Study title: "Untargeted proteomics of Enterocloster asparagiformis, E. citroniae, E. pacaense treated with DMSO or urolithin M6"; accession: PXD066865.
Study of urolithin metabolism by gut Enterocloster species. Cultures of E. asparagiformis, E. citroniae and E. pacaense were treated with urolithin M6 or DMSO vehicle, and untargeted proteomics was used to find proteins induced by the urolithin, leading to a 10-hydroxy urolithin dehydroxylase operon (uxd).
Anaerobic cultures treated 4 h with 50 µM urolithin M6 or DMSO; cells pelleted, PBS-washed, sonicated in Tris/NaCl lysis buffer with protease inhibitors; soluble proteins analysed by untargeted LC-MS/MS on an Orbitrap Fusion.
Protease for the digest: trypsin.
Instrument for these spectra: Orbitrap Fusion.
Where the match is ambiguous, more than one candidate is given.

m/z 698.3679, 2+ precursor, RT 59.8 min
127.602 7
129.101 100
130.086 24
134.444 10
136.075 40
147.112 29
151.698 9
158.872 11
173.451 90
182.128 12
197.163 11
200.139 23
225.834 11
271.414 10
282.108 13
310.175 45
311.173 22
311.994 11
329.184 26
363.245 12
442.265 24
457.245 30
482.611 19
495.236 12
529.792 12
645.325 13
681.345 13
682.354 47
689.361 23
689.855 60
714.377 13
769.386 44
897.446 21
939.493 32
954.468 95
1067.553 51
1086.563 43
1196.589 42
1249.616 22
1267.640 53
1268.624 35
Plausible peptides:
  KAELGQSPQFYK (prob. 99%)
Elemental formula: C64H98N16O19
Calculated mass: 1394.7194 Da
Error: +1.3 ppm
Explained intensity: 76%
Matched peaks:
147.112 y1+
310.175 y2+
457.245 y3+
682.354 y5+
769.386 y6+
897.446 y7+
954.468 y8+
1067.553 y9+
1196.589 y10+
1267.640 y11+
200.139 b2+
329.184 b3+
442.265 b4+
714.377 b7+
939.493 b9+
1086.563 b10+
1249.616 b11+
129.101 y1-H2O+
130.086 y1-NH3+
182.128 b2-H2O+
311.173 b3-H2O+
689.361 parent-H2O++
689.855 parent-NH3++
136.075 immonium Y